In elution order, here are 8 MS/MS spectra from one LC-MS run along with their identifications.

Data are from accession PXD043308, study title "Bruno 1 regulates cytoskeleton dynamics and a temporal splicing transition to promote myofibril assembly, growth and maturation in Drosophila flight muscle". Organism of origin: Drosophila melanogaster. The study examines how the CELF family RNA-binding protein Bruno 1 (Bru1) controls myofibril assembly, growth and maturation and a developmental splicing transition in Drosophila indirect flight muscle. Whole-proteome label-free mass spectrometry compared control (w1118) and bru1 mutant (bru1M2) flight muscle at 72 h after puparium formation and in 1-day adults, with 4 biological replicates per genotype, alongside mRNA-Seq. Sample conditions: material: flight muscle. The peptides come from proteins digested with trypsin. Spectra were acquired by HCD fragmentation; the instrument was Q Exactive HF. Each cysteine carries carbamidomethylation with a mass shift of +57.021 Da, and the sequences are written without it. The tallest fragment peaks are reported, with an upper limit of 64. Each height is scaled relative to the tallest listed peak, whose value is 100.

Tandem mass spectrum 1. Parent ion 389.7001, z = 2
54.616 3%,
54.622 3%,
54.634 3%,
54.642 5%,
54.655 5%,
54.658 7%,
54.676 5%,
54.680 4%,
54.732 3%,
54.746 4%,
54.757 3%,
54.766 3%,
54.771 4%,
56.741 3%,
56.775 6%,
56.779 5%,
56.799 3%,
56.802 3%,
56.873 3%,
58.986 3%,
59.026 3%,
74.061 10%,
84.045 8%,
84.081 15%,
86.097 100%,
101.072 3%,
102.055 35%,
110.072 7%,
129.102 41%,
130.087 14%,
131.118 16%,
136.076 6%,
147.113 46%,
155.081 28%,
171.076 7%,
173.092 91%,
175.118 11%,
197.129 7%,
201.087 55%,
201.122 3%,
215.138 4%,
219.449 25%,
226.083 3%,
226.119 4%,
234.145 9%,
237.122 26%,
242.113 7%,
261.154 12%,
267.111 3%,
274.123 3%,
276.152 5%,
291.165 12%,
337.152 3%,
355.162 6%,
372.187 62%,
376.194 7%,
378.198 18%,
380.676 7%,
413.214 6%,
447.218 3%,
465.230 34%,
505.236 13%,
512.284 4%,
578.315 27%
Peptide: AEISSGSK
ID confidence: 0.99
Modifications: none; Species: Drosophila melanogaster; Stretches of unproven order: A1-E2
Peak labels:
54.616 3% [unassigned],
54.622 3% [unassigned],
54.634 3% [unassigned],
54.642 5% [unassigned],
54.655 5% [unassigned],
54.658 7% [unassigned],
54.676 5% [unassigned],
54.680 4% [unassigned],
54.732 3% [unassigned],
54.746 4% [unassigned],
54.757 3% [unassigned],
54.766 3% [unassigned],
54.771 4% [unassigned],
56.741 3% [unassigned],
56.775 6% [unassigned],
56.779 5% [unassigned],
56.799 3% [unassigned],
56.802 3% [unassigned],
56.873 3% [unassigned],
58.986 3% [unassigned],
59.026 3% [unassigned],
74.061 10% [unassigned],
84.045 8% [E-18 immonium],
84.081 15% [K-17 immonium],
86.097 100% [L/I immonium],
101.072 3% [unassigned],
102.055 35% [E immonium],
110.072 7% [unassigned],
129.102 41% [y1-18],
130.087 14% [y1-17],
131.118 16% [unassigned],
136.076 6% [unassigned],
147.113 46% [y1],
155.081 28% [unassigned],
171.076 7% [unassigned],
173.092 91% [a2],
175.118 11% [unassigned],
197.129 7% [unassigned],
201.087 55% [b2],
201.122 3% [int. IS],
215.138 4% [unassigned],
219.449 25% [unassigned],
226.083 3% [unassigned],
226.119 4% [unassigned],
234.145 9% [y2],
237.122 26% [unassigned],
242.113 7% [unassigned],
261.154 12% [unassigned],
267.111 3% [unassigned],
274.123 3% [unassigned],
276.152 5% [unassigned],
291.165 12% [y3],
337.152 3% [unassigned],
355.162 6% [unassigned],
372.187 62% [unassigned],
376.194 7% [unassigned],
378.198 18% [y4],
380.676 7% [unassigned],
413.214 6% [unassigned],
447.218 3% [y5-18],
465.230 34% [y5],
505.236 13% [unassigned],
512.284 4% [unassigned],
578.315 27% [y6]

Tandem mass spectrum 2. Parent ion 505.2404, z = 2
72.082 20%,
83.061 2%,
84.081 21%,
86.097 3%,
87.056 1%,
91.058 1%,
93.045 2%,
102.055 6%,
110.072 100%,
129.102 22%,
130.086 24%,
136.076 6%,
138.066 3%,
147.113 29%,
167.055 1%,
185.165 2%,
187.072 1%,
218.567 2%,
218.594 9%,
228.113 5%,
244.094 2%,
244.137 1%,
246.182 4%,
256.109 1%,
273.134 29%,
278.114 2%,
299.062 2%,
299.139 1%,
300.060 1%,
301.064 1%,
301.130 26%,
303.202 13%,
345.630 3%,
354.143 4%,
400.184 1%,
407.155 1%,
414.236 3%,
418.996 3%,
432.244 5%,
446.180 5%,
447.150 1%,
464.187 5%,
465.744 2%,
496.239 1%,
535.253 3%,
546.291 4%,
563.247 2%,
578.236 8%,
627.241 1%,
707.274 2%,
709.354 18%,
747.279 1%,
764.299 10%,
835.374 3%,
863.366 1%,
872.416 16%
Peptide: HYYNEGVK
ID confidence: 0.99
Modifications: none; Species: Drosophila melanogaster; Stretches of unproven order: none
Peak labels:
72.082 20% [V immonium],
83.061 2% [unassigned],
84.081 21% [K-17 immonium],
86.097 3% [unassigned],
87.056 1% [N immonium],
91.058 1% [unassigned],
93.045 2% [unassigned],
102.055 6% [E immonium],
110.072 100% [H immonium],
129.102 22% [y1-18],
130.086 24% [y1-17],
136.076 6% [Y immonium],
138.066 3% [unassigned],
147.113 29% [y1],
167.055 1% [unassigned],
185.165 2% [unassigned],
187.072 1% [int. EG],
218.567 2% [unassigned],
218.594 9% [unassigned],
228.113 5% [unassigned],
244.094 2% [int. NE],
244.137 1% [unassigned],
246.182 4% [y2],
256.109 1% [unassigned],
273.134 29% [a2],
278.114 2% [int. YN],
299.062 2% [unassigned],
299.139 1% [unassigned],
300.060 1% [unassigned],
301.064 1% [unassigned],
301.130 26% [b2],
303.202 13% [y3],
345.630 3% [b5-17^2],
354.143 4% [b5^2],
400.184 1% [int. NEGV],
407.155 1% [int. YNE],
414.236 3% [y4-18],
418.996 3% [unassigned],
432.244 5% [y4],
446.180 5% [b3-18],
447.150 1% [unassigned],
464.187 5% [b3],
465.744 2% [unassigned],
496.239 1% [prec-18^2],
535.253 3% [unassigned],
546.291 4% [y5],
563.247 2% [unassigned],
578.236 8% [b4],
627.241 1% [unassigned],
707.274 2% [b5],
709.354 18% [y6],
747.279 1% [b6-17],
764.299 10% [b6],
835.374 3% [a7],
863.366 1% [b7],
872.416 16% [y7]

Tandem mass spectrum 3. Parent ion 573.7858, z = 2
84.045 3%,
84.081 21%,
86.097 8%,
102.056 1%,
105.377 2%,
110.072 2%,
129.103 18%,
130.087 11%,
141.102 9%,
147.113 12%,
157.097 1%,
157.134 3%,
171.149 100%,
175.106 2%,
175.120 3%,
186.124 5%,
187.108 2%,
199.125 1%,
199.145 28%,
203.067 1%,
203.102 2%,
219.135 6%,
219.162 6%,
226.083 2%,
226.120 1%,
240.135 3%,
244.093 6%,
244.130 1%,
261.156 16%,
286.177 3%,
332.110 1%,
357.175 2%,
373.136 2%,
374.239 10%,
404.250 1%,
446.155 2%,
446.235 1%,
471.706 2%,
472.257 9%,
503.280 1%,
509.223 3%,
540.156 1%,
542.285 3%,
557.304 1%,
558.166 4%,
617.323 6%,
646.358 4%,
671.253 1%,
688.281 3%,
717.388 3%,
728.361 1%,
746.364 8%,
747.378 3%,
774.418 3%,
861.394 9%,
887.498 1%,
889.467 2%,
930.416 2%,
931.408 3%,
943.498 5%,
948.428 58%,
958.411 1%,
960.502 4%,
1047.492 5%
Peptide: VVSDENEINK
ID confidence: 0.99
Modifications: none; Species: Drosophila melanogaster; Stretches of unproven order: none
Peak labels:
84.045 3% [E-18 immonium],
84.081 21% [K-17 immonium],
86.097 8% [L/I immonium],
102.056 1% [E immonium],
105.377 2% [unassigned],
110.072 2% [unassigned],
129.103 18% [y1-18],
130.087 11% [y1-17],
141.102 9% [unassigned],
147.113 12% [y1],
157.097 1% [unassigned],
157.134 3% [unassigned],
171.149 100% [a2],
175.106 2% [unassigned],
175.120 3% [unassigned],
186.124 5% [unassigned],
187.108 2% [int. VS],
199.125 1% [unassigned],
199.145 28% [b2],
203.067 1% [int. SD],
203.102 2% [unassigned],
219.135 6% [unassigned],
219.162 6% [unassigned],
226.083 2% [int. EN-18],
226.120 1% [unassigned],
240.135 3% [unassigned],
244.093 6% [int. EN],
244.130 1% [y2-17],
261.156 16% [y2],
286.177 3% [b3],
332.110 1% [int. SDE],
357.175 2% [int. NEI],
373.136 2% [int. ENE],
374.239 10% [y3],
404.250 1% [unassigned],
446.155 2% [int. SDEN],
446.235 1% [unassigned],
471.706 2% [unassigned],
472.257 9% [unassigned],
503.280 1% [y4],
509.223 3% [unassigned],
540.156 1% [unassigned],
542.285 3% [unassigned],
557.304 1% [unassigned],
558.166 4% [unassigned],
617.323 6% [y5],
646.358 4% [unassigned],
671.253 1% [unassigned],
688.281 3% [unassigned],
717.388 3% [unassigned],
728.361 1% [y6-18],
746.364 8% [y6],
747.378 3% [unassigned],
774.418 3% [unassigned],
861.394 9% [y7],
887.498 1% [unassigned],
889.467 2% [unassigned],
930.416 2% [y8-18],
931.408 3% [y8-17],
943.498 5% [unassigned],
948.428 58% [y8],
958.411 1% [unassigned],
960.502 4% [unassigned],
1047.492 5% [y9]

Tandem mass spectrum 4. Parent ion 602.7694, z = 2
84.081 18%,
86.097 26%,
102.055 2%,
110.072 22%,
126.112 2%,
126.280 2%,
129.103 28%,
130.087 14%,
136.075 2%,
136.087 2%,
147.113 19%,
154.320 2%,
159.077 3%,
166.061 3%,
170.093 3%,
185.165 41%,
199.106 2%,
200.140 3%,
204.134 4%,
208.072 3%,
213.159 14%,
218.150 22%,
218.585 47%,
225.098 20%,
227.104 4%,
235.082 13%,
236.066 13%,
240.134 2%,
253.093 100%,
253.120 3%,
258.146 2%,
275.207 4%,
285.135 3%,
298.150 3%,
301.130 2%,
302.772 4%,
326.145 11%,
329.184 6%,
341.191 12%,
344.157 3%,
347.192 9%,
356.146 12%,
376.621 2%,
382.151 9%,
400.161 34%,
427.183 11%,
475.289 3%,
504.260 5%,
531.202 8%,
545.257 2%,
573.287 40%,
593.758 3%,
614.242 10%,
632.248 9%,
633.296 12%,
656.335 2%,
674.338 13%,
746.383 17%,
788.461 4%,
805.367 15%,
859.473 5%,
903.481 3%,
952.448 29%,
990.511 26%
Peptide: DHFMTPEEAK
ID confidence: 0.99
Modifications: none; Stretches of unproven order: P6-E7
Peak labels:
84.081 18% [K-17 immonium],
86.097 26% [unassigned],
102.055 2% [E immonium],
110.072 22% [H immonium],
126.112 2% [unassigned],
126.280 2% [unassigned],
129.103 28% [y1-18],
130.087 14% [y1-17],
136.075 2% [unassigned],
136.087 2% [unassigned],
147.113 19% [y1],
154.320 2% [unassigned],
159.077 3% [unassigned],
166.061 3% [unassigned],
170.093 3% [unassigned],
185.165 41% [unassigned],
199.106 2% [int. TP],
200.140 3% [y2-18],
204.134 4% [unassigned],
208.072 3% [unassigned],
213.159 14% [unassigned],
218.150 22% [y2],
218.585 47% [unassigned],
225.098 20% [a2],
227.104 4% [int. PE],
235.082 13% [b2-18],
236.066 13% [unassigned],
240.134 2% [unassigned],
253.093 100% [b2],
253.120 3% [unassigned],
258.146 2% [unassigned],
275.207 4% [unassigned],
285.135 3% [int. HF],
298.150 3% [unassigned],
301.130 2% [unassigned],
302.772 4% [unassigned],
326.145 11% [unassigned],
329.184 6% [y3-18],
341.191 12% [unassigned],
344.157 3% [unassigned],
347.192 9% [y3],
356.146 12% [b6-18^2],
376.621 2% [unassigned],
382.151 9% [b3-18],
400.161 34% [b3],
427.183 11% [int. PEEA],
475.289 3% [unassigned],
504.260 5% [unassigned],
531.202 8% [b4],
545.257 2% [y9^2],
573.287 40% [y5],
593.758 3% [prec-18^2],
614.242 10% [b5-18],
632.248 9% [b5],
633.296 12% [unassigned],
656.335 2% [unassigned],
674.338 13% [y6],
746.383 17% [unassigned],
788.461 4% [unassigned],
805.367 15% [unassigned],
859.473 5% [unassigned],
903.481 3% [unassigned],
952.448 29% [y8],
990.511 26% [unassigned]
Likely co-fragmented peptide: GGTGAIIEYHGK/2 at m/z 601.81, with y2 at 204.134, y3 at 341.191, b5 at 344.157, y4 at 504.260, y5 at 633.296, y6 at 746.383

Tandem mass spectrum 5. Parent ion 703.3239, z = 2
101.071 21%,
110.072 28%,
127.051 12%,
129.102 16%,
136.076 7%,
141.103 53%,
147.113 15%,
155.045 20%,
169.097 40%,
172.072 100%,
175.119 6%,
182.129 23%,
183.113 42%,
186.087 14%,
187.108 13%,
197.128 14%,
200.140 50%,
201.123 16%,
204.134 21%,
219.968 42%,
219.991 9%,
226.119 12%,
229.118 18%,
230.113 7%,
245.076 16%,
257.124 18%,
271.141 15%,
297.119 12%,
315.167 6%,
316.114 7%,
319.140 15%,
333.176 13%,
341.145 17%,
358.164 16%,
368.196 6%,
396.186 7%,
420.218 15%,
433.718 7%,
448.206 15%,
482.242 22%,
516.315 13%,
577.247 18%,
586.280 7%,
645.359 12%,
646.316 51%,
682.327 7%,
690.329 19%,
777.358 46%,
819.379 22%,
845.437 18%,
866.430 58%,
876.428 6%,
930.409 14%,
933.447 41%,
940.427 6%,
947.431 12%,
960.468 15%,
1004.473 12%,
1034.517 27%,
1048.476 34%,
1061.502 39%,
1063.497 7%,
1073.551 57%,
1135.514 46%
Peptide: GNVSTQELEDEGK
ID confidence: 0.99
Modifications: none; Species: Drosophila melanogaster; Stretches of unproven order: G1-N2
Peak labels:
101.071 21% [Q immonium],
110.072 28% [unassigned],
127.051 12% [unassigned],
129.102 16% [y1-18],
136.076 7% [unassigned],
141.103 53% [unassigned],
147.113 15% [y1],
155.045 20% [b2-17],
169.097 40% [unassigned],
172.072 100% [b2],
175.119 6% [unassigned],
182.129 23% [unassigned],
183.113 42% [unassigned],
186.087 14% [unassigned],
187.108 13% [y2-17],
197.128 14% [unassigned],
200.140 50% [unassigned],
201.123 16% [unassigned],
204.134 21% [y2],
219.968 42% [unassigned],
219.991 9% [unassigned],
226.119 12% [unassigned],
229.118 18% [unassigned],
230.113 7% [unassigned],
245.076 16% [unassigned],
257.124 18% [unassigned],
271.141 15% [b3],
297.119 12% [unassigned],
315.167 6% [y3-18],
316.114 7% [unassigned],
319.140 15% [unassigned],
333.176 13% [y3],
341.145 17% [b4-17],
358.164 16% [int. LED],
368.196 6% [unassigned],
396.186 7% [unassigned],
420.218 15% [unassigned],
433.718 7% [unassigned],
448.206 15% [y4],
482.242 22% [unassigned],
516.315 13% [unassigned],
577.247 18% [y5],
586.280 7% [unassigned],
645.359 12% [unassigned],
646.316 51% [unassigned],
682.327 7% [unassigned],
690.329 19% [y6],
777.358 46% [unassigned],
819.379 22% [y7],
845.437 18% [unassigned],
866.430 58% [unassigned],
876.428 6% [unassigned],
930.409 14% [y8-17],
933.447 41% [unassigned],
940.427 6% [b9-18],
947.431 12% [y8],
960.468 15% [unassigned],
1004.473 12% [unassigned],
1034.517 27% [unassigned],
1048.476 34% [y9],
1061.502 39% [unassigned],
1063.497 7% [unassigned],
1073.551 57% [unassigned],
1135.514 46% [y10]

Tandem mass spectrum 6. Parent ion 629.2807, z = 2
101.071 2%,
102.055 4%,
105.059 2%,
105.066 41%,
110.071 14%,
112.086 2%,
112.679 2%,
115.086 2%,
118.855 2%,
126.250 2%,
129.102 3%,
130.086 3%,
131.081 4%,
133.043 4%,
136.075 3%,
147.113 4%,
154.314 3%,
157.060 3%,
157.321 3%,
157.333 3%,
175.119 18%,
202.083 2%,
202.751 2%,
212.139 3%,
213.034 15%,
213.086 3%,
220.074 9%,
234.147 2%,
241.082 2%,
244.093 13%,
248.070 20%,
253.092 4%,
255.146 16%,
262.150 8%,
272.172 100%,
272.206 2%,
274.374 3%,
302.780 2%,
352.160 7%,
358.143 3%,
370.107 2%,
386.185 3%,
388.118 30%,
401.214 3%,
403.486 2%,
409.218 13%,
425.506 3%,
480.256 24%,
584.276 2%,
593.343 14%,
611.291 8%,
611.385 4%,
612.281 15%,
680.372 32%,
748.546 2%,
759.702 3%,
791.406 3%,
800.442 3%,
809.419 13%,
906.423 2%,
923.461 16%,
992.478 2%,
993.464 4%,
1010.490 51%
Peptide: SCSNESLAFSR
ID confidence: 0.99
Modifications: only the fixed ones; Stretches of unproven order: S1-C2
Peak labels:
101.071 2% [unassigned],
102.055 4% [E immonium],
105.059 2% [unassigned],
105.066 41% [unassigned],
110.071 14% [unassigned],
112.086 2% [R-17 immonium],
112.679 2% [unassigned],
115.086 2% [unassigned],
118.855 2% [unassigned],
126.250 2% [unassigned],
129.102 3% [unassigned],
130.086 3% [unassigned],
131.081 4% [unassigned],
133.043 4% [C(cam) immonium],
136.075 3% [unassigned],
147.113 4% [unassigned],
154.314 3% [unassigned],
157.060 3% [unassigned],
157.321 3% [unassigned],
157.333 3% [unassigned],
175.119 18% [y1],
202.083 2% [unassigned],
202.751 2% [unassigned],
212.139 3% [unassigned],
213.034 15% [unassigned],
213.086 3% [unassigned],
220.074 9% [a2],
234.147 2% [unassigned],
241.082 2% [unassigned],
244.093 13% [unassigned],
248.070 20% [b2],
253.092 4% [unassigned],
255.146 16% [unassigned],
262.150 8% [y2],
272.172 100% [unassigned],
272.206 2% [unassigned],
274.374 3% [unassigned],
302.780 2% [unassigned],
352.160 7% [unassigned],
358.143 3% [unassigned],
370.107 2% [unassigned],
386.185 3% [unassigned],
388.118 30% [unassigned],
401.214 3% [unassigned],
403.486 2% [unassigned],
409.218 13% [y3],
425.506 3% [unassigned],
480.256 24% [y4],
584.276 2% [unassigned],
593.343 14% [y5],
611.291 8% [unassigned],
611.385 4% [unassigned],
612.281 15% [unassigned],
680.372 32% [y6],
748.546 2% [unassigned],
759.702 3% [unassigned],
791.406 3% [y7-18],
800.442 3% [unassigned],
809.419 13% [y7],
906.423 2% [y8-17],
923.461 16% [y8],
992.478 2% [y9-18],
993.464 4% [y9-17],
1010.490 51% [y9]

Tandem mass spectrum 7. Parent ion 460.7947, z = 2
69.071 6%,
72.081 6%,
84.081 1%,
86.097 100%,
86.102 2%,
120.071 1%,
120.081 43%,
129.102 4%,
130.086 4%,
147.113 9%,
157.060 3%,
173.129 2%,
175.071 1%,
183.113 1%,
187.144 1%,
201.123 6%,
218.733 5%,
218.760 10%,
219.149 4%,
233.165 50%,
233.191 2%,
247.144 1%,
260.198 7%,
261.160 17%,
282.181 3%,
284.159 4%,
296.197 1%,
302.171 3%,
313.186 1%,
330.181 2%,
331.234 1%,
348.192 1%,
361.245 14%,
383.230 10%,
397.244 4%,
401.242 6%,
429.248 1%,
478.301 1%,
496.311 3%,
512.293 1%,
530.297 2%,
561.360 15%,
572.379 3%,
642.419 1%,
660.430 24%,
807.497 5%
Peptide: IFVTVTIK
ID confidence: 0.99
Modifications: none; Species: Drosophila melanogaster; Stretches of unproven order: T4-V5
Peak labels:
69.071 6% [unassigned],
72.081 6% [V immonium],
84.081 1% [K-17 immonium],
86.097 100% [L/I immonium],
86.102 2% [unassigned],
120.071 1% [unassigned],
120.081 43% [F immonium],
129.102 4% [y1-18],
130.086 4% [y1-17],
147.113 9% [y1],
157.060 3% [unassigned],
173.129 2% [int. VT-28],
175.071 1% [unassigned],
183.113 1% [int. VT-18],
187.144 1% [unassigned],
201.123 6% [int. VT],
218.733 5% [unassigned],
218.760 10% [unassigned],
219.149 4% [int. FV-28],
233.165 50% [a2],
233.191 2% [unassigned],
247.144 1% [int. FV],
260.198 7% [y2],
261.160 17% [b2],
282.181 3% [unassigned],
284.159 4% [int. TVT-18],
296.197 1% [unassigned],
302.171 3% [int. TVT],
313.186 1% [unassigned],
330.181 2% [int. FVT-18],
331.234 1% [unassigned],
348.192 1% [int. FVT],
361.245 14% [y3],
383.230 10% [unassigned],
397.244 4% [unassigned],
401.242 6% [int. VTVT],
429.248 1% [unassigned],
478.301 1% [unassigned],
496.311 3% [unassigned],
512.293 1% [unassigned],
530.297 2% [unassigned],
561.360 15% [y5],
572.379 3% [unassigned],
642.419 1% [y6-18],
660.430 24% [y6],
807.497 5% [y7]

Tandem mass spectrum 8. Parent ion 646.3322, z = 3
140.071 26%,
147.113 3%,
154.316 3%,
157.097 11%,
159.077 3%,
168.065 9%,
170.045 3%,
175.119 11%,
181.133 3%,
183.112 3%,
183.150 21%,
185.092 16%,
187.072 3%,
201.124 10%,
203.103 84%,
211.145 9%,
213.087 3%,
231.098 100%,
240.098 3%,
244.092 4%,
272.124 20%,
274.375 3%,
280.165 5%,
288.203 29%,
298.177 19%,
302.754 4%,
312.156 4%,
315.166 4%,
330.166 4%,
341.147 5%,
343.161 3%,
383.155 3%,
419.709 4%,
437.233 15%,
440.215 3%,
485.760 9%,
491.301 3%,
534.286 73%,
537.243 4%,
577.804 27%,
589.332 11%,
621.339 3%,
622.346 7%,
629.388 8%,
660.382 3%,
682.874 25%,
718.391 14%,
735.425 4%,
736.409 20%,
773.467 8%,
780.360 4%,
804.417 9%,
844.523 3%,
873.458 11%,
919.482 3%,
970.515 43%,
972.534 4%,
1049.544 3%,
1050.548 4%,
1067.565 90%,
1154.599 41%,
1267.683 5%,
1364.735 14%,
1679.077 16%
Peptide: TEVGDAPISPPHFTAELR
ID confidence: 0.99
Modifications: none; Species: Drosophila melanogaster; Stretches of unproven order: T1-E2, G4-D5, H12-F13, T14-E16
Peak labels:
140.071 26% [unassigned],
147.113 3% [unassigned],
154.316 3% [unassigned],
157.097 11% [int. VG],
159.077 3% [int. DA-28],
168.065 9% [unassigned],
170.045 3% [unassigned],
175.119 11% [y1],
181.133 3% [unassigned],
183.112 3% [int. IS-18],
183.150 21% [int. PI-28],
185.092 16% [int. SP],
187.072 3% [int. DA],
201.124 10% [int. IS],
203.103 84% [a2],
211.145 9% [int. PI],
213.087 3% [b2-18],
231.098 100% [b2],
240.098 3% [unassigned],
244.092 4% [int. GDA],
272.124 20% [int. VGD],
274.375 3% [unassigned],
280.165 5% [int. PIS-18],
288.203 29% [y2],
298.177 19% [int. PIS],
302.754 4% [unassigned],
312.156 4% [b3-18],
315.166 4% [unassigned],
330.166 4% [b3],
341.147 5% [int. GDAP],
343.161 3% [int. VGDA],
383.155 3% [unassigned],
419.709 4% [unassigned],
437.233 15% [y7^2],
440.215 3% [unassigned],
485.760 9% [y8^2],
491.301 3% [unassigned],
534.286 73% [y9^2],
537.243 4% [unassigned],
577.804 27% [y10^2],
589.332 11% [y5],
621.339 3% [unassigned],
622.346 7% [unassigned],
629.388 8% [unassigned],
660.382 3% [unassigned],
682.874 25% [y12^2],
718.391 14% [y13^2],
735.425 4% [unassigned],
736.409 20% [unassigned],
773.467 8% [unassigned],
780.360 4% [unassigned],
804.417 9% [y15^2],
844.523 3% [unassigned],
873.458 11% [y7],
919.482 3% [unassigned],
970.515 43% [y8],
972.534 4% [unassigned],
1049.544 3% [unassigned],
1050.548 4% [y9-17],
1067.565 90% [y9],
1154.599 41% [y10],
1267.683 5% [y11],
1364.735 14% [y12],
1679.077 16% [unassigned]